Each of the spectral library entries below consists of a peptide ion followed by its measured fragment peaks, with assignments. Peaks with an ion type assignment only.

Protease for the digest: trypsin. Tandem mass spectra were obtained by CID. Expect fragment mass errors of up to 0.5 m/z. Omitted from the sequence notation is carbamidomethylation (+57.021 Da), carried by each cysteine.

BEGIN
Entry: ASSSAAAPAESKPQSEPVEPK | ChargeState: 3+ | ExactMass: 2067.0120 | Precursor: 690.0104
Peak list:
m/z: 315.2; Int: 3 [b4-H2O]
m/z: 386.2; Int: 2 [b5-H2O]
m/z: 475.2; Int: 8 [b6]
m/z: 528.3; Int: 10 [b7-H2O]
m/z: 546.3; Int: 12 [b7]
m/z: 631.5; Int: 16 [y19-H2O+++]
m/z: 643.5; Int: 2 [b8]
m/z: 678.0; Int: 17 [y12++]
m/z: 762.0; Int: 100 [y14++]
m/z: 797.5; Int: 37 [y15++]
m/z: 833.1; Int: 49 [y16++]
m/z: 868.5; Int: 11 [y17++]
m/z: 955.7; Int: 7 [y19++]
m/z: 1010.5; Int: 2 [y9]
END
How sure: 0.99